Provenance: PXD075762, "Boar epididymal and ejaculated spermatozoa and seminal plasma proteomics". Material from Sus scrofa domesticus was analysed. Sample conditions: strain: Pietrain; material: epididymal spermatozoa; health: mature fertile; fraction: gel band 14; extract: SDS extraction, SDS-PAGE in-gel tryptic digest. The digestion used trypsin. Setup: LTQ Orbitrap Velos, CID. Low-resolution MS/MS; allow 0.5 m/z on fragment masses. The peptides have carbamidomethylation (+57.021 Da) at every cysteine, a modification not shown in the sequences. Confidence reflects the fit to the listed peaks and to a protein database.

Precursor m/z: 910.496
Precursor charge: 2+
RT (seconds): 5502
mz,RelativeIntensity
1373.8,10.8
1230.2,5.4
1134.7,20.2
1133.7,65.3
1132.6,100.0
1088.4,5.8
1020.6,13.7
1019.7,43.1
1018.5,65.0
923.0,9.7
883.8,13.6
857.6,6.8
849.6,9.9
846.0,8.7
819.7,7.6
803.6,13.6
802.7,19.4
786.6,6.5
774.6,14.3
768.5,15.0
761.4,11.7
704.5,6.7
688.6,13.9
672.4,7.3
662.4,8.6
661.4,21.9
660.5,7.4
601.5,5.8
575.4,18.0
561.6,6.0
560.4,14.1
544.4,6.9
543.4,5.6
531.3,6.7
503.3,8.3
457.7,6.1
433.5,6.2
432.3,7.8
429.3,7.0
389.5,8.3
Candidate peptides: {"WIFQINPFLTQVTGR": "confident"}
Molecular formula: C87H130N22O21 | Explained intensity: 66% | Bond coverage: 8 of 14 | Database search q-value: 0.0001 | Neutral mass: 1818.977 Da
Peak annotations: b3-H2O (429.3) | y4 (432.3) | y5-NH3 (543.4) | y5 (560.4) | y5 iso1 (561.6) | b4 (575.4) | a5 (660.5) | y6 (661.4) | y6 iso1 (662.4) | b5 (688.6) | y13(2+) (761.4) | y7 or a6 (774.6) | y9 (1018.5) | y9 iso1 (1019.7) | y10 (1132.6) | y10 iso1 (1133.7) | y12 (1373.8)